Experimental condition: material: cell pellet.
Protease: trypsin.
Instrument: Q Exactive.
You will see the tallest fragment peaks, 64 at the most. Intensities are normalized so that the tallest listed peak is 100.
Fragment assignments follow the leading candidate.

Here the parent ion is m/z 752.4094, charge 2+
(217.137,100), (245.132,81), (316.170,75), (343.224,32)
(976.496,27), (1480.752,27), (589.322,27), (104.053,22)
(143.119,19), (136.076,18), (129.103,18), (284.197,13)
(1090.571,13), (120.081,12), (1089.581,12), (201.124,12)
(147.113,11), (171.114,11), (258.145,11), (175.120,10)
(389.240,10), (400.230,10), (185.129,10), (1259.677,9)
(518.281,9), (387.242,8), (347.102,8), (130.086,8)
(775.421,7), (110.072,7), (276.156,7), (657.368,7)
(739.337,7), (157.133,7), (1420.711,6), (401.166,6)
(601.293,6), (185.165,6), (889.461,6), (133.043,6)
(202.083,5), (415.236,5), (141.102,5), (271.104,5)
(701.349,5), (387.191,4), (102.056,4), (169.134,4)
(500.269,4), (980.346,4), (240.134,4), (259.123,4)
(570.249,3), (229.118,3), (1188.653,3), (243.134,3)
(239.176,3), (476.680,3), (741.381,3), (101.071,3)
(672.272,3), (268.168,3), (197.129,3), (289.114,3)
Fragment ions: 147.113 -> y1 +K; 276.156 -> y2 +E; 389.240 -> y3 +I; 518.281 -> y4 +E; 589.322 -> y5 +A; 775.421 -> y7 +SV; 889.461 -> y8 +N; 976.496 -> y9 +S; 1089.581 -> y10 +L; 1188.653 -> y11 +V; 1259.677 -> y12 +A; 245.132 -> b2 +ML; 316.170 -> b3 +A; 415.236 -> b4 +V; 129.103 -> y1-H2O; 130.086 -> y1-NH3; 258.145 -> y2-H2O; 500.269 -> y4-H2O; 217.137 -> a2; 387.242 -> a4; 143.119 -> internal-AV-CO; 157.133 -> internal-LA-CO; 171.114 -> internal-AV; 185.129 -> internal-LA; 201.124 -> internal-LS; 202.083 -> internal-SN; 243.134 -> internal-EI; 271.104 -> internal-SNS-H2O; 284.197 -> internal-LAV; 289.114 -> internal-SNS; 387.191 -> internal-SVAE; 102.056 -> immonium E; 104.053 -> immonium M
Peptide candidates:
* MLAVLSNSVAEIEK (confidence 99%)
Formula: C65H114N16O22S
Calculated mass: 1502.8014 Da
Error: +1.9 ppm
Cleavages seen: 11 of 13
Stretches of unproven order: M1-L2, S8-V9